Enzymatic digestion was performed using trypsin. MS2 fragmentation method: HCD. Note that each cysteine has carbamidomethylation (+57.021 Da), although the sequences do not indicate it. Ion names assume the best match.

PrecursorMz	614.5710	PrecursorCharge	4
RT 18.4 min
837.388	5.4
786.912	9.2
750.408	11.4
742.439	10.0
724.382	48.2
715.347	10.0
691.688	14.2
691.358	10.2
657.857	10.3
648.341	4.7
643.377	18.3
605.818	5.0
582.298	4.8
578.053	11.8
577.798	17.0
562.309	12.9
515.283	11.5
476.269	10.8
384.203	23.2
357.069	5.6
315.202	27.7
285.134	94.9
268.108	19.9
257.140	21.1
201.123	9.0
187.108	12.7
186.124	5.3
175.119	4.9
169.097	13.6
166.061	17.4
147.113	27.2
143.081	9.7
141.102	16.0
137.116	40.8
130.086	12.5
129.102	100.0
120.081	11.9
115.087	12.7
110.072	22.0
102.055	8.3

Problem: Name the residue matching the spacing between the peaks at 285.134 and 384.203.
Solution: With a residue mass of 99.068, valine (V) matches the gap of 99.069.

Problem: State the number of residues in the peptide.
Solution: Length: 23 residues.

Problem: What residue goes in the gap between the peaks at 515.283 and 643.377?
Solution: Between the peaks lies a gap of 128.094, matching lysine (K), for which the residue mass is 128.095.

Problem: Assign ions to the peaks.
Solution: 147.113: y1, 315.202: y3, 515.283: y5, 643.377: y6, 742.439: y7, 657.857: y13^2, 750.408: y15^2, 562.309: y17^3, 648.341: y19^3, 691.358: y20^3, 724.382: y21^3, 577.798: y22^4, 285.134: b2, 384.203: b3, 129.102: y1-H2O, 130.086: y1-NH3, 201.123: y2-NH3, 257.140: a2, 141.102: PA-CO internal, 169.097: PA internal, 186.124: GK internal, 102.055: Imm-E, 110.072: Imm-H, 120.081: Imm-F, 578.053: y22^4 13C, 691.688: y20^3 13C

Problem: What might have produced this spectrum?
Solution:
* FHVEEEGKGKDASGNKVKAEPAK (confident, 99%)